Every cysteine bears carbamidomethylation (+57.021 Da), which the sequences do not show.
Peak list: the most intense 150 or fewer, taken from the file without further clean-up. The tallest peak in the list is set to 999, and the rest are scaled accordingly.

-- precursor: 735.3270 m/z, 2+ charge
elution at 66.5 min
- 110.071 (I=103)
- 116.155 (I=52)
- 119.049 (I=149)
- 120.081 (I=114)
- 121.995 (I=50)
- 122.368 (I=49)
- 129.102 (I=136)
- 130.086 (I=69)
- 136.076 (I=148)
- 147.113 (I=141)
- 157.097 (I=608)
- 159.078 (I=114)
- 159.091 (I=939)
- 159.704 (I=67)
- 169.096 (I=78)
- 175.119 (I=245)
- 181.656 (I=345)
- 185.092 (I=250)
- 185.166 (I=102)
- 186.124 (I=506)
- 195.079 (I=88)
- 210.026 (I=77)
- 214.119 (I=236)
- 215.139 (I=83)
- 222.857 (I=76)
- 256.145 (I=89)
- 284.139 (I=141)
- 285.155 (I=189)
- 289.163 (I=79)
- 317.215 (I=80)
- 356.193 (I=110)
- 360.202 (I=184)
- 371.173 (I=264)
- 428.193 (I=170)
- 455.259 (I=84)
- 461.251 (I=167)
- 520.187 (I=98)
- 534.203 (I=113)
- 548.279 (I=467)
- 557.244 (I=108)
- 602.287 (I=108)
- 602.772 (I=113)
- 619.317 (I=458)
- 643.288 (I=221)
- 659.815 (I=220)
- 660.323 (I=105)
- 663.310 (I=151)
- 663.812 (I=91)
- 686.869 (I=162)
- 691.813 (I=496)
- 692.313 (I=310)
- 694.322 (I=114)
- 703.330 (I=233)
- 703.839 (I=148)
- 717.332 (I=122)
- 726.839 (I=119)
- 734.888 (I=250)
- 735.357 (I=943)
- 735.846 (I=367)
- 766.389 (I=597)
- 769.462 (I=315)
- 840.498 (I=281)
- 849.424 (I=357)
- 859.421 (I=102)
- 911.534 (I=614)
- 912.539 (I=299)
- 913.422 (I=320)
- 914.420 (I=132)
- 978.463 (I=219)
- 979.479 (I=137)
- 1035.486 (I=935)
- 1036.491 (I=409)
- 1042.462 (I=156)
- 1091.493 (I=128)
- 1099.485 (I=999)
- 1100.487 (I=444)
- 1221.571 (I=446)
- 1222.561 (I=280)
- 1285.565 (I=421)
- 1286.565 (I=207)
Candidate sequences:
- SPWGEM(+15.99)FASTGQR | near certain, 99%
Modified residues: oxidation on M6
Matched intensity: 60%
Bonds covered: 11 of 12
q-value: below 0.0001
Species: Mycobacterium tuberculosis
Measured neutral mass: 1468.639 Da
Matched peaks:
1099.485  y10
159.091  imm(W)
1035.486  y10-CH4SO
157.097  a2
766.389  y7
691.813  y12++
548.279  y5
619.317  y6
1221.571  y11-CH4SO
1100.487  y10 isotope
1285.565  y11
1036.491  y10-CH4SO isotope
849.424  y8-CH4SO
913.422  y8
692.313  y12++ isotope
371.173  b3
185.092  b2
175.119  y1
703.330  precursor-CH4SO++
643.288  y11++
659.815  y12-CH4SO++
978.463  y9-CH4SO
1286.565  y11 isotope
360.202  y3
428.193  b4
461.251  y4
1042.462  y9
284.139  internal PW
914.420  y8 isotope
159.078  internal AS
120.081  imm(F)
602.287  y6-NH3
557.244  b5
660.323  y12-CH4SO++ isotope
520.187  internal WGEM(+15.99)
256.145  internal PW-CO

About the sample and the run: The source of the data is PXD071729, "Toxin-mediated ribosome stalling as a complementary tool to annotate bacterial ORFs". Source organism: Mycobacterium tuberculosis H37Rv. The proteins had been digested by trypsin. Analysis was carried out on Orbitrap Eclipse.